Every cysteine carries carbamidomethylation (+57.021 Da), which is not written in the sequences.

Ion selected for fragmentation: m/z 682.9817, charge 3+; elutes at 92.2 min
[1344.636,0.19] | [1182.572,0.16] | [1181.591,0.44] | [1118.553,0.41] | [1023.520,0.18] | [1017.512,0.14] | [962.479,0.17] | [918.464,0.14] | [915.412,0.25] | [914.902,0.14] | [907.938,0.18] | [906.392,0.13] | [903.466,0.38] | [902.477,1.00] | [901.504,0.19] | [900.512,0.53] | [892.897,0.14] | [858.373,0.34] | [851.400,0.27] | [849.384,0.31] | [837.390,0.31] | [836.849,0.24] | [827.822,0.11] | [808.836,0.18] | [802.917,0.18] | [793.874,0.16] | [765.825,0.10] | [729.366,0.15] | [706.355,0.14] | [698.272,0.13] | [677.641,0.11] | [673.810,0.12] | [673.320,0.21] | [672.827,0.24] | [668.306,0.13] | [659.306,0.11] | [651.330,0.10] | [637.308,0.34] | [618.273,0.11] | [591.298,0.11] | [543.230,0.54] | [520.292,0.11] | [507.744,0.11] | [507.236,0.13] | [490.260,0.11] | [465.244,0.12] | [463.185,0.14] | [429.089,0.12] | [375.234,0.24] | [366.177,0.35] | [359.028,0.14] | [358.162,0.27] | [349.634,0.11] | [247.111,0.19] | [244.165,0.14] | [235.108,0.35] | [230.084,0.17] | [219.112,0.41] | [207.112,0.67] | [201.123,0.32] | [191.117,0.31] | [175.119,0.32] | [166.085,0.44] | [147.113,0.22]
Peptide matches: {"AFIVTNGTQDLTEEDVTR with a calcium ion in place of two protons (+37.947 Da) (unlocalised)": "40%"}
Measured neutral mass: 2045.923 Da
Fragment matches:
[1344.636,0.19] <?> | [1182.572,0.16] <?> | [1181.591,0.44] <?> | [1118.553,0.41] <?> | [1023.520,0.18] <?> | [1017.512,0.14] <?> | [962.479,0.17] <y8> | [918.464,0.14] <?> | [915.412,0.25] <y16++ 13C> | [914.902,0.14] <y16++> | [907.938,0.18] <?> | [906.392,0.13] <y16-NH3++> | [903.466,0.38] <?> | [902.477,1.00] <?> | [901.504,0.19] <?> | [900.512,0.53] <?> | [892.897,0.14] <?> | [858.373,0.34] <y15++> | [851.400,0.27] <?> | [849.384,0.31] <y7> | [837.390,0.31] <?> | [836.849,0.24] <?> | [827.822,0.11] <?> | [808.836,0.18] <y14++> | [802.917,0.18] <?> | [793.874,0.16] <?> | [765.825,0.10] <?> | [729.366,0.15] <?> | [706.355,0.14] <?> | [698.272,0.13] <?> | [677.641,0.11] <?> | [673.810,0.12] <?> | [673.320,0.21] <?> | [672.827,0.24] <?> | [668.306,0.13] <?> | [659.306,0.11] <?> | [651.330,0.10] <?> | [637.308,0.34] <?> | [618.273,0.11] <?> | [591.298,0.11] <?> | [543.230,0.54] <?> | [520.292,0.11] <?> | [507.744,0.11] <?> | [507.236,0.13] <?> | [490.260,0.11] <y4> | [465.244,0.12] <?> | [463.185,0.14] <?> | [429.089,0.12] <?> | [375.234,0.24] <y3> | [366.177,0.35] <?> | [359.028,0.14] <?> | [358.162,0.27] <?> | [349.634,0.11] <?> | [247.111,0.19] <?> | [244.165,0.14] <?> | [235.108,0.35] <?> | [230.084,0.17] <?> | [219.112,0.41] <b2> | [207.112,0.67] <?> | [201.123,0.32] <?> | [191.117,0.31] <a2> | [175.119,0.32] <y1> | [166.085,0.44] <?> | [147.113,0.22] <?>

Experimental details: The sample under study is from Bacillus atrophaeus ATCC 9372. Conditions of this sample: strain: ATCC 9372; material: spores; extract: SDS-PAGE single band, trypsin digest. The protease here was trypsin. Data acquired on Q Exactive HF.